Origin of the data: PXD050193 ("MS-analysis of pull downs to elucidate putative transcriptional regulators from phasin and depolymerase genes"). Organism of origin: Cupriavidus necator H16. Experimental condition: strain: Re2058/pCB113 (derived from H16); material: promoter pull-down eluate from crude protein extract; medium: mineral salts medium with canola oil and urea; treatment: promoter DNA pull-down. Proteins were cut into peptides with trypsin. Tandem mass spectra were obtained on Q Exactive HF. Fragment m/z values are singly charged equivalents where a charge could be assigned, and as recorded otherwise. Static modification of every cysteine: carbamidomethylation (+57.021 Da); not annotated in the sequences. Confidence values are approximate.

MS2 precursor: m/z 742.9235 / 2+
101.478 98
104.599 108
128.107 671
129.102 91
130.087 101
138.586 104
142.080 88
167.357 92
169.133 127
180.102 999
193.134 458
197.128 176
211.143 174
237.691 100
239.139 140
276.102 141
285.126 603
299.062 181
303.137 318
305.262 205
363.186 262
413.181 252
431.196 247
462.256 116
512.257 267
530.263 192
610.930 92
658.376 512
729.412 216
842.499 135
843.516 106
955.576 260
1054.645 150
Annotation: 363.186 is y3 +SEK; 462.256 is y4 +V; 658.376 is y6 +PV; 729.412 is y7 +A; 842.499 is y8 +L; 955.576 is y9 +L; 1054.645 is y10 +V; 303.137 is b2 +[+42.0106]-LM[+15.9949]; 431.196 is b3 +Q; 530.263 is b4 +V; 129.102 is y1-18; 130.087 is y1-17; 239.139 is b2-64; 285.126 is b2-18; 413.181 is b3-18; 512.257 is b4-18; 128.107 is a1; 169.133 is int(PV-28); 197.128 is int(PV); 276.102 is int(M[+15.9949]Q)
Candidate peptides:
1. [+42.0106]-LM[+15.9949]QVLLAPVVSEK | very likely
Monoisotopic mass: 1483.8320 Da; Share of listed intensity explained: 64%; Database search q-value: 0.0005; Source protein: Large ribosomal subunit protein uL23 (rplW, Q0K621); Protein positions: 11-23; Neutral mass: 1483.832 Da